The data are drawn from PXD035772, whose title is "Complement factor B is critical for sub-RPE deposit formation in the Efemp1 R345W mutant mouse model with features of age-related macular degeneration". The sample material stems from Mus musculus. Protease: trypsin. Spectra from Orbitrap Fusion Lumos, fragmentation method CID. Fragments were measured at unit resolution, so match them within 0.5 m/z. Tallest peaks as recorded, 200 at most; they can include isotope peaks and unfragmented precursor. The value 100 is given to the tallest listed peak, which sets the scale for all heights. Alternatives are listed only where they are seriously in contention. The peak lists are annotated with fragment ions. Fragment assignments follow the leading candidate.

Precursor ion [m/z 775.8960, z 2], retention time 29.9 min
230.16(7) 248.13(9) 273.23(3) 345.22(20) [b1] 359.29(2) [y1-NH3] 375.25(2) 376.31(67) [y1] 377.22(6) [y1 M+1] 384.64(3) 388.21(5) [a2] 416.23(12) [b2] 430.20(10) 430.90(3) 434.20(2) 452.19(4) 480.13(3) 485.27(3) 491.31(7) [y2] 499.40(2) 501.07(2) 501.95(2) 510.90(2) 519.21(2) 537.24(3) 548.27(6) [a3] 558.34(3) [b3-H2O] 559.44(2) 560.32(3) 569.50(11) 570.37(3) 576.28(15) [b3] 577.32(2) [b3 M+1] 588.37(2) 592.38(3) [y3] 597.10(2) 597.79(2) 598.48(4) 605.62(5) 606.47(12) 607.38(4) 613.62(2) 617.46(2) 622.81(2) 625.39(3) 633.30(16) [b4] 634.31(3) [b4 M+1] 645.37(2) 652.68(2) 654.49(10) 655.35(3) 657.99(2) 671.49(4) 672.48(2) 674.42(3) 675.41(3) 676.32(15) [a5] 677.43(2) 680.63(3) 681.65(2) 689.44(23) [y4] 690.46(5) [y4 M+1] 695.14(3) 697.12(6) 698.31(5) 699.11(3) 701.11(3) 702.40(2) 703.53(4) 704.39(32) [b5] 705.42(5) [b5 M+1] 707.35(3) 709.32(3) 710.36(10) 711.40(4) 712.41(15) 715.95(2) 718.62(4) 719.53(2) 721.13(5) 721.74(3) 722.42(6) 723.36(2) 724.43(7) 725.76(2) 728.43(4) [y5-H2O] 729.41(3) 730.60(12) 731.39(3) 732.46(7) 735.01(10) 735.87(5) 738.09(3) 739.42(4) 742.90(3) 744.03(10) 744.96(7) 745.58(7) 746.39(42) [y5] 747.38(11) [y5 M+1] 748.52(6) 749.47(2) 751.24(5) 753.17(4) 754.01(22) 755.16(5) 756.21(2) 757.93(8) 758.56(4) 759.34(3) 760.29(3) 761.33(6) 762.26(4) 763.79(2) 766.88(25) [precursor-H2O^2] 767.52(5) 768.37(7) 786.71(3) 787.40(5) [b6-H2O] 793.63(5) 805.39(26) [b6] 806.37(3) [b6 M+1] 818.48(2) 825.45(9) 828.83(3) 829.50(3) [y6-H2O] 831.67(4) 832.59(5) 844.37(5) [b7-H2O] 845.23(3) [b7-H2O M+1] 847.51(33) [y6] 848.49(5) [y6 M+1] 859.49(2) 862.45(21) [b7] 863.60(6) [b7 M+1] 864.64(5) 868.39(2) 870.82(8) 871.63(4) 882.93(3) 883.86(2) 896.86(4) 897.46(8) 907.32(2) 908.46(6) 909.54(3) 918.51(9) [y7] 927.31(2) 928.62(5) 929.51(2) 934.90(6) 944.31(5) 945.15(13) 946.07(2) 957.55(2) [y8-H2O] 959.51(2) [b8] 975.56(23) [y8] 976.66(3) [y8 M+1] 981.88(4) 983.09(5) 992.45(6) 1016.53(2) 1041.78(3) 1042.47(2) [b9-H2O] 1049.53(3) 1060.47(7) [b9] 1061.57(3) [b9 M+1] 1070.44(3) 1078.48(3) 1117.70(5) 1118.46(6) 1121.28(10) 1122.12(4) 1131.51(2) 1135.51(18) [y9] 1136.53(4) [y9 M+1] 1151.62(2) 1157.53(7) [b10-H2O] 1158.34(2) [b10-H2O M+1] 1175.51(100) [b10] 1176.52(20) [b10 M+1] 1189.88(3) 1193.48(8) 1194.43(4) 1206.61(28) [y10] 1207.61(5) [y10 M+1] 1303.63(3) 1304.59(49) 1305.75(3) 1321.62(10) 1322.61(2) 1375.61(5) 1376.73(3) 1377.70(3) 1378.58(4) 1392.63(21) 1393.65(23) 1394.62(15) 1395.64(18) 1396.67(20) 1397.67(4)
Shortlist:
#1 [+229.1629]-DAC[+57.0215]GATGPTDK[+229.1629] 99%
Modified residues: a TMT 6/10/11-plex tag on the N-terminus, carbamidomethylation on C3 and a TMT 6/10/11-plex tag on K11
Elemental formula: C58[13C]8H109N15[15N]2O23S
Calculated mass: 1549.7812 Da
Protein: PRKCA-binding protein (Pick1, Q62083)
Residues: 399-409
Taxon: Mus musculus